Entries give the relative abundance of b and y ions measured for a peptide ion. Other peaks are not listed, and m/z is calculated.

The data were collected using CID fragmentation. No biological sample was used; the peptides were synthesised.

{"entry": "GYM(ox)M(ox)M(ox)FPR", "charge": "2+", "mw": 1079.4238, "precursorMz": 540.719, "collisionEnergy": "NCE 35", "ions": [[175.119, 2, "y1+"], [221.092, 2, "b2+"], [272.172, 27, "y2+"], [283.641, 1, "y4++"], [357.159, 1, "y5++"], [368.127, 5, "b3+"], [419.240, 12, "y3+"], [430.677, 100, "y6++"], [512.208, 7, "y7++"], [515.163, 4, "b4+"], [566.276, 7, "y4+"], [662.198, 6, "b5+"], [713.311, 27, "y5+"], [809.267, 22, "b6+"], [860.346, 15, "y6+"], [906.319, 3, "b7+"]]}

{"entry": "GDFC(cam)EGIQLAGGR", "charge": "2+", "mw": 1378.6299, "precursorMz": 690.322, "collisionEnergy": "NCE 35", "ions": [[232.140, 6, "y2+"], [289.162, 52, "y3+"], [301.174, 1, "y6++"], [320.124, 4, "b3+"], [357.716, 1, "y7++"], [360.199, 45, "y4+"], [386.227, 1, "y8++"], [450.749, 1, "y9++"], [473.283, 52, "y5+"], [480.155, 8, "b4+"], [530.764, 22, "y10++"], [601.342, 100, "y6+"], [604.298, 37, "y11++"], [609.197, 23, "b5+"], [661.812, 1, "y12++"], [666.219, 8, "b6+"], [714.426, 15, "y7+"], [771.447, 74, "y8+"], [779.303, 47, "b7+"], [900.490, 40, "y9+"], [907.361, 25, "b8+"], [1020.445, 33, "b9+"], [1060.520, 10, "y10+"], [1091.483, 53, "b10+"], [1148.504, 10, "b11+"], [1205.526, 3, "b12+"], [1207.589, 1, "y11+"]]}

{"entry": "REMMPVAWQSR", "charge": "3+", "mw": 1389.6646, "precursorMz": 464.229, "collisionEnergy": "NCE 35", "ions": [[131.579, 1, "y2++"], [175.119, 4, "y1+"], [195.608, 1, "y3++"], [209.099, 1, "b3++"], [262.151, 18, "y2+"], [274.620, 1, "b4++"], [286.151, 1, "b2+"], [288.648, 31, "y4++"], [323.146, 44, "b5++"], [324.167, 50, "y5++"], [372.680, 43, "b6++"], [373.701, 19, "y6++"], [390.210, 29, "y3+"], [408.199, 100, "b7++"], [417.191, 5, "b3+"], [422.227, 32, "y7++"], [487.747, 4, "y8++"], [501.238, 47, "b8++"], [548.232, 50, "b4+"], [553.268, 2, "y9++"], [565.268, 15, "b9++"], [576.289, 66, "y4+"], [617.789, 2, "y10++"], [645.285, 2, "b5+"], [647.326, 73, "y5+"], [744.353, 38, "b6+"], [746.394, 8, "y6+"], [815.390, 20, "b7+"], [843.447, 2, "y7+"], [974.488, 1, "y8+"], [1001.470, 1, "b8+"]]}

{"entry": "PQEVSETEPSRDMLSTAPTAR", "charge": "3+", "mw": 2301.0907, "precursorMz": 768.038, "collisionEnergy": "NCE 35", "ions": [[226.119, 7, "b2+"], [246.156, 1, "y2+"], [258.150, 1, "y5++"], [347.204, 1, "y3+"], [352.190, 1, "y7++"], [355.161, 16, "b3+"], [444.257, 12, "y4+"], [454.230, 14, "b4+"], [515.294, 7, "y5+"], [541.262, 3, "b5+"], [609.817, 5, "y11++"], [616.341, 9, "y6+"], [620.794, 5, "b11++"], [653.333, 6, "y12++"], [670.304, 8, "b6+"], [678.307, 11, "b12++"], [701.859, 36, "y13++"], [703.373, 29, "y7+"], [743.828, 5, "b13++"], [771.352, 1, "b7+"], [800.370, 11, "b14++"], [816.904, 32, "y15++"], [843.886, 4, "b15++"], [881.425, 22, "y16++"], [894.409, 3, "b16++"], [900.395, 7, "b8+"], [924.941, 100, "y17++"], [929.928, 5, "b17++"], [947.498, 7, "y9+"], [974.476, 67, "y18++"], [978.454, 1, "b18++"], [997.447, 1, "b9+"], [1062.525, 3, "y10+"], [1084.479, 1, "b10+"], [1218.626, 1, "y11+"], [1240.580, 1, "b11+"], [1355.607, 1, "b12+"], [1599.732, 1, "b14+"], [1632.801, 1, "y15+"], [1686.764, 1, "b15+"]]}

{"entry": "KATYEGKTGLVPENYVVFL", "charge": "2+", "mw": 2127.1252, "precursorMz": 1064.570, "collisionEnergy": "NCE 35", "ions": [[301.187, 1, "b3+"], [378.239, 1, "y3+"], [464.250, 1, "b4+"], [477.307, 1, "y4+"], [525.285, 1, "b10++"], [593.293, 3, "b5+"], [623.346, 1, "b12++"], [640.370, 1, "y5+"], [650.314, 1, "b6+"], [744.888, 1, "b14++"], [754.413, 2, "y6+"], [768.427, 1, "y14++"], [778.409, 6, "b7+"], [826.420, 8, "b15++"], [875.954, 31, "b16++"], [879.457, 3, "b8+"], [883.456, 1, "y7+"], [914.480, 1, "y16++"], [925.488, 62, "b17++"], [936.479, 1, "b9+"], [965.004, 1, "y17++"], [980.509, 44, "y8+"], [999.023, 52, "b18++"], [1000.522, 5, "y18++"], [1049.563, 10, "b10+"], [1079.577, 5, "y9+"], [1148.631, 100, "b11+"], [1192.661, 1, "y10+"], [1245.684, 2, "b12+"], [1249.683, 1, "y11+"], [1350.730, 2, "y12+"], [1374.726, 3, "b13+"], [1478.825, 1, "y13+"], [1488.769, 2, "b14+"], [1535.847, 4, "y14+"], [1651.833, 2, "b15+"], [1664.889, 1, "y15+"], [1750.901, 2, "b16+"], [1827.953, 1, "y16+"], [1849.969, 1, "b17+"], [1929.000, 1, "y17+"], [1997.038, 1, "b18+"], [2000.037, 1, "y18+"]]}

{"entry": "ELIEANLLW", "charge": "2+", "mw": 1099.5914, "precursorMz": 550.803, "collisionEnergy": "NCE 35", "ions": [[205.097, 53, "y1+"], [243.134, 44, "b2+"], [318.181, 16, "y2+"], [356.218, 3, "b3+"], [431.265, 11, "y3+"], [485.261, 8, "b4+"], [545.308, 1, "y4+"], [616.345, 6, "y5+"], [670.341, 9, "b6+"], [745.388, 8, "y6+"], [783.425, 12, "b7+"], [858.472, 46, "y7+"], [896.509, 100, "b8+"], [971.556, 6, "y8+"]]}

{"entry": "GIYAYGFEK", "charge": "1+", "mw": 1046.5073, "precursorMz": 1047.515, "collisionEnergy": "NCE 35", "ions": [[334.176, 7, "b3+"], [405.213, 14, "b4+"], [423.224, 26, "y3+"], [480.245, 81, "y4+"], [568.277, 18, "b5+"], [625.298, 26, "b6+"], [643.309, 100, "y5+"], [714.346, 63, "y6+"], [772.366, 29, "b7+"], [877.409, 77, "y7+"], [901.409, 30, "b8+"], [990.493, 1, "y8+"]]}

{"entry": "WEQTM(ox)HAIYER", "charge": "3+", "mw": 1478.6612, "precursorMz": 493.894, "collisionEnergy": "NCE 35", "ions": [[175.119, 5, "y1+"], [234.116, 3, "y3++"], [290.658, 1, "y4++"], [304.162, 3, "y2+"], [316.129, 19, "b2+"], [326.177, 1, "y5++"], [394.706, 10, "y6++"], [415.169, 10, "b6++"], [444.188, 4, "b3+"], [450.687, 13, "b7++"], [467.225, 100, "y3+"], [468.224, 17, "y7++"], [507.229, 2, "b8++"], [518.748, 26, "y8++"], [545.235, 1, "b4+"], [580.309, 24, "y4+"], [582.777, 49, "y9++"], [647.298, 65, "y10++"], [651.346, 11, "y5+"], [653.282, 4, "b10++"], [692.271, 1, "b5+"], [788.405, 2, "y6+"], [829.330, 1, "b6+"], [900.367, 1, "b7+"], [935.440, 1, "y7+"], [1036.488, 1, "y8+"], [1176.514, 1, "b9+"]]}